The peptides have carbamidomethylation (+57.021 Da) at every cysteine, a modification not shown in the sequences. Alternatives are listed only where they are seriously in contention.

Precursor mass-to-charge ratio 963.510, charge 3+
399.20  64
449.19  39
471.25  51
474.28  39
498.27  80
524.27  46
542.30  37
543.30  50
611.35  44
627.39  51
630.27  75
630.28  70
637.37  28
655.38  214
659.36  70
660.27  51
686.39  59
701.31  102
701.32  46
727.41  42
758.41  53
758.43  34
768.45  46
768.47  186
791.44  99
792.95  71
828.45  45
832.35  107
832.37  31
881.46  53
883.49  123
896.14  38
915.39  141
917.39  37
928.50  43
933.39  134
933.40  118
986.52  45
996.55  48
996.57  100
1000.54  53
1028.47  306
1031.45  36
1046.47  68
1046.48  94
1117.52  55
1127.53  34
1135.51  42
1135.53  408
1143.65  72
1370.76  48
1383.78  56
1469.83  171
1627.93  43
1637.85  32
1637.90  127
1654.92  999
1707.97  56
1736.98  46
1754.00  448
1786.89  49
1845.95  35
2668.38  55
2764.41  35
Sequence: SAIAQALLDLFLNVNAVPASSTGEAMTLA [0.90]
Modified residues: none; Formula: C127H210N32O42S; Bonds covered: 11 of 28; Protein: Uncharacterized protein (A0A6M4B9K2); Protein positions: 357-385
What each peak is: y12 (1135.53), b5 (471.25), b6 (542.30), b7 (655.38), b8 (768.47), b9 (883.49), b10 (996.57), b11 (1143.65), b13 (1370.76), b14 (1469.83), b16 (1654.92), b17 (1754.00), y12-18 (1117.52), b6-18 (524.27), b7-18 (637.37), b16-17 (1637.90), b17-17 (1736.98), b27-18 (2668.38), a7 (627.39), int NVNA (399.20)

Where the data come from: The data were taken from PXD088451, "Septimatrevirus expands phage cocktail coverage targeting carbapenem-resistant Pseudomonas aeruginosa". Protease for the digest: trypsin. Acquisition was done on timsTOF HT.